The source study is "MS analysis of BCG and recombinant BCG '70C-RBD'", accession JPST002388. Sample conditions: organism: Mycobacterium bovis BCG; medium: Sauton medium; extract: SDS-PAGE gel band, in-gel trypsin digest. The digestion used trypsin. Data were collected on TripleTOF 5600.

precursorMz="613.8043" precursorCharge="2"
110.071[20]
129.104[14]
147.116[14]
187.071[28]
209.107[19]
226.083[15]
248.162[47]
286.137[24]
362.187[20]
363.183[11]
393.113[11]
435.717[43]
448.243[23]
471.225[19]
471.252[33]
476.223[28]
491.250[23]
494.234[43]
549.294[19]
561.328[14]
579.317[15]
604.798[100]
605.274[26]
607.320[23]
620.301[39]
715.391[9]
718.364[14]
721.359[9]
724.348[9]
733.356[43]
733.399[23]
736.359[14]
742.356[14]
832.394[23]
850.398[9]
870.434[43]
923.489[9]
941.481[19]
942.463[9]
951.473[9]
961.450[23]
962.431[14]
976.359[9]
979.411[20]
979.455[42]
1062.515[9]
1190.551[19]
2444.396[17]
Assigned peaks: 147.116 -> y(1) +K, 248.162 -> y(2) +T, 491.250 -> y(4) +NE, 620.301 -> y(5) +E, 870.434 -> y(7) +HI, 435.717 -> y(7)^2+, 941.481 -> y(8) +A, 549.294 -> y(10)^2+ +GV, 187.071 -> b(2) +EG, 286.137 -> b(3) +V, 494.234 -> b(5) +AH, 607.320 -> b(6) +I, 736.359 -> b(7) +E, 850.398 -> b(8) +N, 979.455 -> b(9) +E, 129.104 -> y(1)-H2O, 476.223 -> b(5)-H2O, 718.364 -> b(7)-H2O, 832.394 -> b(8)-H2O, 961.450 -> b(9)-H2O, 962.431 -> b(9)-NH3, 604.798 -> precursor-H2O^2+, 110.071 -> immonium H
Suggested sequence: EGVAHIENETK
Confidence: 0.99
Mods: none; Chemical formula: C51H83N15O20; Calculated monoisotopic mass: 1225.5939 Da; Mass error: +0.1 ppm; Intensity explained: 62%; Bond coverage: 10 of 10; Order taken from the database: none